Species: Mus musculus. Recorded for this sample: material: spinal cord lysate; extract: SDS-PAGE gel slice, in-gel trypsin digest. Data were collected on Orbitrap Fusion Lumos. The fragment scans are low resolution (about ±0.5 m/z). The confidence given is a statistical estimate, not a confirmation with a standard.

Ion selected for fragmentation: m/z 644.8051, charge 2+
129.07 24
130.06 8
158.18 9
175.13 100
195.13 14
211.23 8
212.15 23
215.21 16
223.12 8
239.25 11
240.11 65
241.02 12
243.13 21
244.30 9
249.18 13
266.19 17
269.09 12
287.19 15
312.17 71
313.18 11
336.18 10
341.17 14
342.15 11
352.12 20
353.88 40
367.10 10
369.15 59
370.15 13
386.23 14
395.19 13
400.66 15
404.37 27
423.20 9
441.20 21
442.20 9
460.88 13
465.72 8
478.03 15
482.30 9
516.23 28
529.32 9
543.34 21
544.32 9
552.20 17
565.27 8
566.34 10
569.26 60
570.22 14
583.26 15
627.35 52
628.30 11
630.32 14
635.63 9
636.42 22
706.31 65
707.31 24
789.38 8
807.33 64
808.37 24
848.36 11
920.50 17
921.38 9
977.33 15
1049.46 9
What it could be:
1) (-nh3)-QQELTHQEHR, 99%
Elemental formula: C53H81N19O19
Precursor error: +0.0 ppm
Matched intensity: 63%
Residues the ladder does not order: Q1-Q2
Ions assigned: 175.13 = y1 | 212.15 = a2 | 223.12 = b2-NH3 | 240.11 = b2 | 312.17 = y2 | 341.17 = a3 | 352.12 = b3-NH3 | 353.88 = y5^2 | 369.15 = b3 | 370.15 = b3+i | 404.37 = y6^2 | 423.20 = y3-H2O | 441.20 = y3 | 460.88 = y7^2 | 482.30 = b4 | 552.20 = y4-NH3 | 565.27 = b5-H2O | 569.26 = y4 | 570.22 = y4+i | 583.26 = b5 | 706.31 = y5 | 707.31 = y5+i | 789.38 = y6-H2O | 807.33 = y6 | 808.37 = y6+i | 848.36 = b7 | 920.50 = y7 | 921.38 = y7+i | 977.33 = b8 | 1049.46 = y8